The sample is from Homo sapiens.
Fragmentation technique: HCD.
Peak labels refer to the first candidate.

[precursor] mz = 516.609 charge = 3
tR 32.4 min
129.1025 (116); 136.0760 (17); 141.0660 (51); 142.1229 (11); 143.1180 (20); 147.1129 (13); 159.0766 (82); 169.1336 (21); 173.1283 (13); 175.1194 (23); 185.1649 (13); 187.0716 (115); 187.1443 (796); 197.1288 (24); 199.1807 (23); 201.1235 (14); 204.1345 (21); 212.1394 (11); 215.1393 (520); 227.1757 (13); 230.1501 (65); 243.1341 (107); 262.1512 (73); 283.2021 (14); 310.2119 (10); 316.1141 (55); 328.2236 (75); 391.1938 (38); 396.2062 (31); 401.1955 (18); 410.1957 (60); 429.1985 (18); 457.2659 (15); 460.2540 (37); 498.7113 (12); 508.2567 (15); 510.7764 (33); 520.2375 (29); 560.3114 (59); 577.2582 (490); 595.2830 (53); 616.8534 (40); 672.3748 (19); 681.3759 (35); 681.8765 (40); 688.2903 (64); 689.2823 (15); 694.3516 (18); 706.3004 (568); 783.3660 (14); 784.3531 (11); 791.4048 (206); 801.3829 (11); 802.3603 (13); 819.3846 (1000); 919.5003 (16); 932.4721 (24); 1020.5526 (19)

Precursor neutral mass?
From (m/z − 1.00728) × 3 we get 1546.805 Da.

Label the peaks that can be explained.
m/z 147.1129: y1
m/z 204.1345: y2
m/z 595.2830: y6
m/z 694.3516: y7
m/z 791.4048: y8
m/z 396.2062: y8^2
m/z 919.5003: y9
m/z 460.2540: y9^2
m/z 1020.5526: y10
m/z 510.7764: y10^2
m/z 560.3114: y11^2
m/z 616.8534: y12^2
m/z 681.3759: y13^2
m/z 187.0716: b2
m/z 316.1141: b3
m/z 429.1985: b4
m/z 129.1025: y1-18
m/z 672.3748: y13-18^2
m/z 159.0766: a2
m/z 136.0760: imm. Y
m/z 681.8765: y13^2 iso1

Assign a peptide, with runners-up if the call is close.
GEELVTKPVGGNYGK
Assignment confidence: 99%

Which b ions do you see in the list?
b2, b3 and b4.

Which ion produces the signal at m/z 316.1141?
Peak m/z 316.1141 -> b3: the first 3 residues (GEE), charge 1+.